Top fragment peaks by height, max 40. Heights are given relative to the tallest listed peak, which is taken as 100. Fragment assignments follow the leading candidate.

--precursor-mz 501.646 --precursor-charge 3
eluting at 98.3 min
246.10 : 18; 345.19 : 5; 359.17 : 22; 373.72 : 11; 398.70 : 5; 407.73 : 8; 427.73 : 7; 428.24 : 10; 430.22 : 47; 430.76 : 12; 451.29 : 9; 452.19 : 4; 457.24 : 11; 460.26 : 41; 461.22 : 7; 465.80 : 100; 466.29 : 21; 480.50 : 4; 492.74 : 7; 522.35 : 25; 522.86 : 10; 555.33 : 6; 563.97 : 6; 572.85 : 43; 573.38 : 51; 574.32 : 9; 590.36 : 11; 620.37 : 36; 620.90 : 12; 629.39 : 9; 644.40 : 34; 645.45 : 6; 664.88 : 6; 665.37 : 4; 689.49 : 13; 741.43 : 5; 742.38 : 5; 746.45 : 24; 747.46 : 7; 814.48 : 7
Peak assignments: {"246.10": "y2", "359.17": "y3", "460.26": "y4", "573.38": "y5", "644.40": "y6", "814.48": "y8", "407.73": "y8²⁺", "590.36": "b3", "689.49": "b4", "746.45": "b5", "373.72": "b5²⁺", "430.22": "b6²⁺", "465.80": "b7²⁺", "522.35": "b8²⁺", "572.85": "b9²⁺", "629.39": "b10²⁺", "664.88": "b11²⁺", "555.33": "y5-H2O", "398.70": "y8-H2O²⁺", "563.97": "b9-H2O²⁺", "620.37": "b10-H2O²⁺", "461.22": "y4+i", "574.32": "y5+i", "645.45": "y6+i", "747.46": "b5+i"}
Hits:
1) (+304.21)-GDLVGIALTLAR (0.99)
Bonds covered: 9 of 11
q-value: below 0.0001
Taxon: Streptomyces formicae
Residues whose order the peaks leave open: G1-L3

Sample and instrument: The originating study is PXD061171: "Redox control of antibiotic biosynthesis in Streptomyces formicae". The biological source of the sample is Streptomyces formicae. Conditions of this sample: material: whole-cell biomass; medium: SFM agar; time: 5 days growth. enzyme=trypsin. Instrument: Orbitrap Eclipse (fragmentation by CID). The fragment scans are low resolution (about ±0.5 m/z).